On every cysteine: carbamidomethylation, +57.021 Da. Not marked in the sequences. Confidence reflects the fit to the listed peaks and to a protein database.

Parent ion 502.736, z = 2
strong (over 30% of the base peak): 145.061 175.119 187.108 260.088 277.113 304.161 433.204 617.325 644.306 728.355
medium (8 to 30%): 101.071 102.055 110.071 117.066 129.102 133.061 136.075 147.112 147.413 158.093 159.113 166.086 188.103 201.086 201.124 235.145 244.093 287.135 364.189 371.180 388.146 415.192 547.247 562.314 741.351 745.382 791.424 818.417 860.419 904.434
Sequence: SGDQLAEER (confidence 99%)
PTMs: none
Elemental formula: C39H65N13O18
What each peak is: y1 (175.119), y2 (304.161), y3 (433.204), y5 (617.325), y6 (745.382), b2 (145.061), b3 (260.088), b4 (388.146), y1-NH3 (158.093), y2-NH3 (287.135), y3-H2O (415.192), y6-NH3 (728.355), y6-H2O(2+) (364.189), a2 (117.066), internal AE (201.086), internal DQ (244.093), immonium Q (101.071), immonium E (102.055)

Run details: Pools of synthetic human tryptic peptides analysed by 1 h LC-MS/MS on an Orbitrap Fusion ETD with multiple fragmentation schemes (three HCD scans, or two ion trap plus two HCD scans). Recorded for this sample: run type: standard. Peptides were fragmented with HCD. Sample: chemically synthesised peptides.